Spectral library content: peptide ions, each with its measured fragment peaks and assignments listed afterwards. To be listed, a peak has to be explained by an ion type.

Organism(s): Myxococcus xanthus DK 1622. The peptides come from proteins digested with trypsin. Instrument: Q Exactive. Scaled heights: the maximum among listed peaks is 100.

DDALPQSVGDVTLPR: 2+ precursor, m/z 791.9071
173.13 10 internal VT-CO
175.12 9 y1
183.11 5 internal VT-H2O
198.12 9 internal PQ-CO
201.12 5 internal VT
226.12 31 internal PQ
231.06 36 b2
272.17 19 y2
274.10 13 a3
302.10 93 b3
313.15 8 internal PQS
486.31 7 y4
576.31 10 y11-NH3++
584.82 40 y11++
757.42 31 y7
856.49 10 y8
943.52 37 y9
1071.58 8 y10
1168.63 100 y11
Match probability: 99%

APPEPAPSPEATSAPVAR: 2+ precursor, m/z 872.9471
141.10 63 a2
169.10 62 b2
175.12 12 y1
195.11 5 internal PP
199.11 3 internal PE-CO
227.10 17 internal PE
246.16 5 y2
266.15 19 b3
324.16 31 internal PPE
353.18 3 internal PAPS
367.20 19 a4
395.19 47 b4
442.28 6 y4
492.24 11 b5
499.77 12 y10++
563.28 15 b6
591.81 16 y12++
675.85 29 y14++
772.43 5 y8
788.91 5 y16++
837.43 89 y17++
998.53 18 y10
1182.61 59 y12
1253.64 6 y13
1350.70 100 y14
1479.75 5 y15
1576.79 69 y16
Match probability: 99%

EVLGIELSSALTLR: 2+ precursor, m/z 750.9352
143.12 13 internal LG-CO
171.11 15 internal LG
175.12 16 y1
201.12 60 a2
211.11 11 b2-H2O
215.14 6 internal LT
229.12 51 b2
243.13 9 internal IE
284.20 8 internal LGI
288.20 5 y2
300.16 16 internal GIE
324.19 19 b3-H2O
342.20 7 b3
381.21 22 b4-H2O
389.25 9 y3
399.22 21 b4
413.24 11 internal LGIE
484.31 6 a5
502.34 5 y4
512.31 5 b5
573.37 7 y5
660.40 20 y6
747.44 58 y7
860.52 49 y8
971.55 8 y9-H2O
989.56 100 y9
1102.64 17 y10
1159.67 56 y11
1272.75 20 y12
Match probability: 99%

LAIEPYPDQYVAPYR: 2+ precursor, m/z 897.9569
136.08 17 imm(Y)
157.13 15 a2
175.12 9 y1
185.13 47 b2
215.14 9 internal IE-CO
233.13 31 internal PY-CO
243.13 20 internal IE
261.12 15 internal PY
298.21 24 b3
314.17 11 internal AIE
341.14 7 internal PDQ
399.26 6 a4
427.26 8 b4
435.24 19 y3
506.27 20 y4
554.78 20 y9++
605.34 8 y5
636.31 6 y10++
684.83 8 y11++
768.40 8 y6
1011.48 5 y8
1091.52 19 y9-NH3
1108.54 69 y9
1271.61 10 y10
1368.66 100 y11
1497.70 11 y12
Match probability: 99%